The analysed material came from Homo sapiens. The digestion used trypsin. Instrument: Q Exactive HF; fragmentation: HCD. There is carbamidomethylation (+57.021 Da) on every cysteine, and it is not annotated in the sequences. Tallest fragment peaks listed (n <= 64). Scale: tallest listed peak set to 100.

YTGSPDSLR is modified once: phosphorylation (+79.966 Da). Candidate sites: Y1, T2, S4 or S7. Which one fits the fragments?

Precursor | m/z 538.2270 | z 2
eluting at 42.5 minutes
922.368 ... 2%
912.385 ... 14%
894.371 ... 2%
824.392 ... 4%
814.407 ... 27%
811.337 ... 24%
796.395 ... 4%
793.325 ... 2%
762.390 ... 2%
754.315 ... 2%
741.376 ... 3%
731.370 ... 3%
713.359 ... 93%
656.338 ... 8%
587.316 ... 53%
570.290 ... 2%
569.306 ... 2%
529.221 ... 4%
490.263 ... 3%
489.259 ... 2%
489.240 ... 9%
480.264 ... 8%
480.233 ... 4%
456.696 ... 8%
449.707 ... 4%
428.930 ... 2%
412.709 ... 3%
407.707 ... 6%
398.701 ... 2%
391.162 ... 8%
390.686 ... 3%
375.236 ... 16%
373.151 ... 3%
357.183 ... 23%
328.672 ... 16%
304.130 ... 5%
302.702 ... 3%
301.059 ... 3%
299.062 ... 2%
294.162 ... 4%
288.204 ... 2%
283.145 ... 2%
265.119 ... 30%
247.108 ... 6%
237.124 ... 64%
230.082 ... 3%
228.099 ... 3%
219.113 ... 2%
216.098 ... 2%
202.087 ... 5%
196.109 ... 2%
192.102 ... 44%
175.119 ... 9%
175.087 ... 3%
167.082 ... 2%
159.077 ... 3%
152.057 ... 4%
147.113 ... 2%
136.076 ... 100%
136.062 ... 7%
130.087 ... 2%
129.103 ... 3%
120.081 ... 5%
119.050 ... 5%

Localization to S4 is in line with b2 at 265.119, y6 at 754.315 and y7 at 811.337; localization to T2 is not. What is seen for b2 at 265.119, y7 at 811.337 and y8 at 912.385 fits S4 and does not fit Y1. A modification at S4 accounts for y5 2+ at 294.162, y3 at 375.236 and y5 at 587.316, whereas one at S7 does not. YTGS(+79.97)PDSLR, modified at S4.

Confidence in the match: near certain
Fragment annotation: 136.076 = Y immonium, 159.077 = int. TG, 175.119 = y1, 237.124 = a2, 247.108 = b2-H2O, 265.119 = b2, 288.204 = y2, 294.162 = y5 2+, 304.130 = b3-H2O, 328.672 = y6-H3PO4 2+, 357.183 = y7-H3PO4 2+, 375.236 = y3, 391.162 = b4-H3PO4, 407.707 = y8-H3PO4 2+, 456.696 = y8 2+, 489.240 = parent-H3PO4 2+, 490.263 = y4, 529.221 = parent-H2O 2+, 569.306 = y5-H2O, 570.290 = y5-NH3, 587.316 = y5, 656.338 = y6-H3PO4, 713.359 = y7-H3PO4, 754.315 = y6, 793.325 = y7-H2O, 811.337 = y7, 814.407 = y8-H3PO4, 894.371 = y8-H2O, 912.385 = y8